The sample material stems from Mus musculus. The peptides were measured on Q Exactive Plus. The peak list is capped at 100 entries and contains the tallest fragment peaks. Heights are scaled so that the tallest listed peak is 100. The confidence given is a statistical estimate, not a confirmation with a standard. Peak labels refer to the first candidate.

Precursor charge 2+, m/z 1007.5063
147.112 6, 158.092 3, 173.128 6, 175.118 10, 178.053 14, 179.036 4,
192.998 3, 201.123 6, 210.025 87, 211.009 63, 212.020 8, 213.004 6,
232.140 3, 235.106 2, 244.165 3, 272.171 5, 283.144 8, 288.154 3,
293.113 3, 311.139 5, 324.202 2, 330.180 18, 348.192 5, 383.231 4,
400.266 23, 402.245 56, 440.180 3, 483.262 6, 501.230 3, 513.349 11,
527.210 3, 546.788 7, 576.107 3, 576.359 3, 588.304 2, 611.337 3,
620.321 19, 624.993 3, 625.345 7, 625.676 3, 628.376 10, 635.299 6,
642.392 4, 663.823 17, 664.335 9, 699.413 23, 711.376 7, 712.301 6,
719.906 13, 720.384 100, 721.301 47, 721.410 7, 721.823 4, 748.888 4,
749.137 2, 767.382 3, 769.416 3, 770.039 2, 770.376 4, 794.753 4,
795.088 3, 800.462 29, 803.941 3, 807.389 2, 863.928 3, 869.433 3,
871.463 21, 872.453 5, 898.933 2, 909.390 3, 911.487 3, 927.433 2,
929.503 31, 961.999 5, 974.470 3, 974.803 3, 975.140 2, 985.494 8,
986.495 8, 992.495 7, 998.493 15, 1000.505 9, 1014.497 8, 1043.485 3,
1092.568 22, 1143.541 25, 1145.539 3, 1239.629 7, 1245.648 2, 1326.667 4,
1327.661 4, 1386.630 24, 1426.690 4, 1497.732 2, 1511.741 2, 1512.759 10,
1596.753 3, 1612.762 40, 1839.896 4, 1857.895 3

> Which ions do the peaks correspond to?
402.245 y4; 1612.762 b15; 1143.541 b10; 1386.630 y13; 871.463 y9; 998.493 prec-H2O 2+; 628.376 b6; 175.118 y1; 1000.505 y10; 986.495 a9; 1014.497 b9; 872.453 y9 iso1; 1839.896 b18; 1426.690 b13; 383.231 b4-H2O; 288.154 b3; 232.140 y2; 863.928 y16 2+; 1596.753 y15-NH3; 158.092 y1-NH3; 807.389 y15 2+; 1497.732 b14; 588.304 y6

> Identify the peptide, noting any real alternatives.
{"SVTLARPC[+57.0215]EEPSVADAVGR": "99%"}

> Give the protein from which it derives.
ATP-dependent RNA helicase DDX54 (Ddx54, Q8K4L0), residues 459 to 477.

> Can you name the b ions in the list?
b3, b6, b9, b10, b13, b14, b15 and b18.

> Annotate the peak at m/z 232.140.
The ion y2 gives the peak at m/z 232.140; it corresponds to the last 2 residues (GR), charge 1+.